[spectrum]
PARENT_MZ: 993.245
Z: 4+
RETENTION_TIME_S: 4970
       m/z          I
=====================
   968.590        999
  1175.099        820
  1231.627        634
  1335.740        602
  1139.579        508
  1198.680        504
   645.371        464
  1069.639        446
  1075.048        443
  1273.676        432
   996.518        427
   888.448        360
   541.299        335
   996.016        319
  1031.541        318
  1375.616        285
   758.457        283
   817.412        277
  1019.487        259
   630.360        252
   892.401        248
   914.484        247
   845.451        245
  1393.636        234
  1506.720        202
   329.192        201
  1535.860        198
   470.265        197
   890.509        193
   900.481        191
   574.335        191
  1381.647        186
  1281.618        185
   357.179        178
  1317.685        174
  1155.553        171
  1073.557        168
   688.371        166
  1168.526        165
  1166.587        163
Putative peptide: AGVELAFESMTESGIIGESAYYESLHETPLIANTIAR
Match confidence: confident, 99%
Modifications: none; Chemical formula: C175H273N43O60S; Calculated monoisotopic mass: 3968.9354 Da; Matched intensity: 55%; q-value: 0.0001; Source protein: Ketol-acid reductoisomerase (NADP(+)) (ilvC, A0ABU7IVP2); Position in protein: 367-403; Neutral mass: 3968.951 Da; Order taken from the database: A1-E4, S9-G17, Y22-E23, S24-L25, P29-L30, N33-R37
What each peak is: {"357.18": "b4", "470.27": "b5", "541.30": "b6", "574.34": "y5", "645.37": "y6", "688.37": "b7", "758.46": "y7", "817.41": "b8", "914.48": "y16^2", "968.59": "y9", "996.02": "y17^2", "996.52": "y17^2 isotope", "1031.54": "y18^2", "1069.64": "y10", "1075.05": "y19^2", "1139.58": "y20^2", "1198.68": "y11", "1335.74": "y12", "1535.86": "y14"}

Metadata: The origin of the sample is Maribacter sp. MAR_2009_72. Sample conditions: strain: MAR_2009_72 (DSM 29384); material: cells; medium: HaHa_100V with 0.3 g/L casamino acids; treatment: galactose; dose: 2 g/L; time: harvest at OD600 0.25. Protein digestion was performed with trypsin. Precursors were fragmented using HCD; instrument: Q Exactive HF.